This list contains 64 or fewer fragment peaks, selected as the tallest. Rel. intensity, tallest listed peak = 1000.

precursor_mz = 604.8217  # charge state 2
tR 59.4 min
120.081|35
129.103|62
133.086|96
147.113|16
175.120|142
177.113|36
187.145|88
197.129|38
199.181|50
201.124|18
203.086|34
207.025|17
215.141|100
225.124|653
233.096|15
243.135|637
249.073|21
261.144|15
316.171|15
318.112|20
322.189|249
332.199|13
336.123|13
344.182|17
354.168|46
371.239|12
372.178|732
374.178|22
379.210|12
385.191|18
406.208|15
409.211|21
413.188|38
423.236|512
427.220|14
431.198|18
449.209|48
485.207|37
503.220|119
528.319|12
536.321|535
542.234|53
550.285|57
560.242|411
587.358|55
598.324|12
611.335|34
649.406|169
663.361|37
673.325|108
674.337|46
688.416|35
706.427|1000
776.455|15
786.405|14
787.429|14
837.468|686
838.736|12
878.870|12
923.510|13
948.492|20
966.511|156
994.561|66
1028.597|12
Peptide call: [+42.0106]-SLEMGLLTFR (confidence 99%)
Calculated monoisotopic mass: 1207.6271 Da
Precursor error: +1.4 ppm
Measured neutral mass: 1207.629 Da
Order taken from the database: S1-L2
Marked peaks: immonium F (120.081), y1 (175.120), a2 (215.141), b2-H2O (225.124), b2 (243.135), int(EMG) (318.112), y2 (322.189), a3 (344.182), b3-H2O (354.168), b3 (372.178), int(LEM) (374.178), y3-NH3 (406.208), y3 (423.236), int(LEMG) (431.198), b4-H2O (485.207), b4 (503.220), y4 (536.321), b5-H2O (542.234), b5 (560.242), y5 (649.406), b6 (673.325), y6-H2O (688.416), y6 (706.427), b7 (786.405), y7 (837.468), y8-H2O (948.492), y8 (966.511)

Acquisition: Organism: Homo sapiens. Peptides were produced with trypsin as the protease. Precursors were fragmented using HCD.